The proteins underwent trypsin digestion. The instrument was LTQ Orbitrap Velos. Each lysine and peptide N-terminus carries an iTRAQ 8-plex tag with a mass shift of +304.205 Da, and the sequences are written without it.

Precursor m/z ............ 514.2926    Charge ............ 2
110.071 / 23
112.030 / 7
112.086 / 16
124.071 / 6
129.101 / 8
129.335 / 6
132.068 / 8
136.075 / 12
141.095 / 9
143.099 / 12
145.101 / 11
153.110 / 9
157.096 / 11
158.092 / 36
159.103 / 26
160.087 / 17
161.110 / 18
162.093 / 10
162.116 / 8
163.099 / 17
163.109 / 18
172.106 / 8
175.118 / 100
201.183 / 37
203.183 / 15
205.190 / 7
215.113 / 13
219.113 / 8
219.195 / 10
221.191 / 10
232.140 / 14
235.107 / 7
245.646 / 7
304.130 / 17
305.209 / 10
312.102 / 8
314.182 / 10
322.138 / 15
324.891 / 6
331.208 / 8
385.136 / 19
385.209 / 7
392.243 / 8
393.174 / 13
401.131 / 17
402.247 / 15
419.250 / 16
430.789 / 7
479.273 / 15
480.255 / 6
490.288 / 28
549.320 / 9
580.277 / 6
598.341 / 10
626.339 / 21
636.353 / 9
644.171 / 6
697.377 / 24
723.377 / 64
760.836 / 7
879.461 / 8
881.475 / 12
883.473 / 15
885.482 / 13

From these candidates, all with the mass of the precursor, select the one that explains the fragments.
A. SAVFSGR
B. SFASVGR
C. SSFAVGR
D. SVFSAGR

C, i.e. SSFAVGR.

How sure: very high, 99%
Labelled peaks: 112.09 (imm. R-NH3), 158.09 (y1-NH3), 175.12 (y1), 215.11 (y2-NH3), 232.14 (y2), 305.21 (tag ion), 314.18 (y3-NH3), 331.21 (y3), 392.24 (b1), 402.25 (y4), 479.27 (b2), 549.32 (y5), 598.34 (a3), 626.34 (b3), 636.35 (y6), 697.38 (b4)